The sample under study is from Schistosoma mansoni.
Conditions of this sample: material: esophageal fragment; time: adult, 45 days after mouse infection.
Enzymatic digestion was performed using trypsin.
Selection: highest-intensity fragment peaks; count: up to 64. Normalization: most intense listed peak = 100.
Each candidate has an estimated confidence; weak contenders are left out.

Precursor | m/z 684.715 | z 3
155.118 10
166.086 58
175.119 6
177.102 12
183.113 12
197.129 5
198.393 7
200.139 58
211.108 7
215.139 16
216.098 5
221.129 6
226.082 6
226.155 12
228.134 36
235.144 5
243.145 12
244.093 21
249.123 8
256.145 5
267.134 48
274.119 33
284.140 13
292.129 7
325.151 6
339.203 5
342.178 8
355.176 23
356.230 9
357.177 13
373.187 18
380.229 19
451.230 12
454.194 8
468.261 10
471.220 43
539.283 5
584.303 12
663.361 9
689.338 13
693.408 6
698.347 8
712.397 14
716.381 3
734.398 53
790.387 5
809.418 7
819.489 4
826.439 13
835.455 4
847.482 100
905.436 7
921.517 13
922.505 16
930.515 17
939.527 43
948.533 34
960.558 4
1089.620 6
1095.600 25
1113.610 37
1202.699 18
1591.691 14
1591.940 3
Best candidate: NLNEINKIPGPKPWALTF - secure, 99%
Calculated monoisotopic mass: 2051.1204 Da
Explained intensity: 60%
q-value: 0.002
Source protein: Fructose-bisphosphate aldolase (P53442)
Position in protein: 283-300
Precursor neutral mass: 2051.123 Da
Termini: one end was not made by the enzyme
Order taken from the database: N1-L2, P9-L16
Ion assignments:
- 200.14: a2
- 166.09: y1
- 267.13: y2
- 471.22: b4
- 939.53: b8
- 1113.61: y10
- 228.13: b2
- 1095.60: y10-18
- 355.18: int(PWA)
- 244.09: int(NE)
- 380.23: int(PGPK)
- 215.14: int(LT)
- 922.51: b8-17
- 357.18: int(LNE)
- 921.52: b8-18
- 826.44: b7
- 284.14: int(PW)
- 226.16: int(PK)
- 584.30: b5
- 243.15: int(NK)
- 468.26: int(PWAL)
- 663.36: int(PGPKPW)
- 356.23: int(INK)
- 454.19: b4-17
- 698.35: b6
- 342.18: b3
- 249.12: y2-18
- 211.11: b2-17
- 809.42: b7-17
- 325.15: b3-17
- 226.08: int(NE-18)
- 693.41: int(PKPWAL)
- 197.13: int(LT-18)
- 216.10: int(NE-28)
- 256.15: int(PW-28)
- 716.38: y6-18